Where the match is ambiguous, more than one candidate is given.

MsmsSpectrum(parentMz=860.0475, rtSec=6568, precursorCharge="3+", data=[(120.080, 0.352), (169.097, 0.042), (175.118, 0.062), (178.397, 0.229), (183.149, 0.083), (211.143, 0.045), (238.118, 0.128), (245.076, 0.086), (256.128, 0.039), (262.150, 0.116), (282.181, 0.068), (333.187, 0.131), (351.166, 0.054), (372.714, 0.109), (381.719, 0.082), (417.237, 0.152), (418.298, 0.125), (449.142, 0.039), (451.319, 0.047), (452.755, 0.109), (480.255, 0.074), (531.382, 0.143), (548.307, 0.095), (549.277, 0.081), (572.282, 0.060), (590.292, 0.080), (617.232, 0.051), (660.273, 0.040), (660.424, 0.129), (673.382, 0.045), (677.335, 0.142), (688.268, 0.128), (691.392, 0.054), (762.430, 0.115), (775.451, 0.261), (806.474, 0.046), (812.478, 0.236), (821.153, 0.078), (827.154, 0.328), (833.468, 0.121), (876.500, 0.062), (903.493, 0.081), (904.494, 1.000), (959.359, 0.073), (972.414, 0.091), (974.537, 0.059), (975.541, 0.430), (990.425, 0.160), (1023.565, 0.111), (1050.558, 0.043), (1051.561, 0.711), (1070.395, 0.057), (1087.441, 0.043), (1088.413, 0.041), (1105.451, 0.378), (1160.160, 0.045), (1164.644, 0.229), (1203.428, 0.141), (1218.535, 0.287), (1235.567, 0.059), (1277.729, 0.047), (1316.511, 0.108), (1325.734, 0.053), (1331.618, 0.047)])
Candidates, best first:
#1 (tmtpro)-LIEDEFIIDES(ph)DQS(ph)FASR - 99%
Modified residues: a TMTpro tag on the N-terminus, phosphorylation on S11 and phosphorylation on S14
Elemental formula: C100[13C]7H167N23[15N]2O44P2
Calculated monoisotopic mass: 2577.1250 Da
Intensity explained: 48%
Bonds covered: 12 of 17
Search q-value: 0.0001
Protein: Centromere protein C (CENPC, Q03188)
Order taken from the database: D9-S14
Ion assignments: 120.08: immonium F, 175.12: y1, 245.08: internal ED, 262.15: y2, 333.19: y3, 418.30: b1, 480.26: y4, 531.38: b2, 549.28: y5-H3PO4, 660.42: b3, 677.34: y6-H3PO4, 775.45: b4, 876.50: a5, 904.49: b5, 959.36: y8-H3PO4, 1023.57: a6, 1051.56: b6, 1164.64: b7, 1203.43: y10-H3PO4, 1277.73: b8, 1316.51: y11-H3PO4

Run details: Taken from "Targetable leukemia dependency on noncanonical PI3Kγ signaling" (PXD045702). The sample is from Homo sapiens. Recorded for this sample: extract: phosphopeptide enrichment (Fe-NTA). Protease for the digest: trypsin. Peptides were fragmented with HCD and the spectra were recorded on Orbitrap Fusion Lumos.